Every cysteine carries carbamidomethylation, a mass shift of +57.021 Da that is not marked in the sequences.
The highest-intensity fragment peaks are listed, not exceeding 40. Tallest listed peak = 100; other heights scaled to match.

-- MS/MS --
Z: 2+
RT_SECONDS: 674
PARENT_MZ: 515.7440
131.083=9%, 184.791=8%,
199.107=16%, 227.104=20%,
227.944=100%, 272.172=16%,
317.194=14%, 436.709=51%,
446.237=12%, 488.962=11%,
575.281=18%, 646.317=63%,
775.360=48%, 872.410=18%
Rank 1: ASPEAEEAAR
Conf.: 0.99
Error: +0.7 ppm
Share of listed intensity explained: 67%
Precursor neutral mass: 1029.473 Da
Order not shown by the fragments: A1-S2, A8-R10
Fragment annotation: 131.083: a2; 199.107: internal-PE-CO; 227.104: internal-PE; 317.194: y3; 436.709: y8++; 446.237: y4; 575.281: y5; 646.317: y6; 775.360: y7; 872.410: y8

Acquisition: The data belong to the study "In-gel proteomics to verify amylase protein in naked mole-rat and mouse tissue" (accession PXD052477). Species in the dataset: Mus musculus and Heterocephalus glaber. Recorded for this sample: extract: in-gel tryptic digest. The proteins were cleaved with trypsin. The fragmentation method was HCD, and the measurements were made on Orbitrap Exploris 480.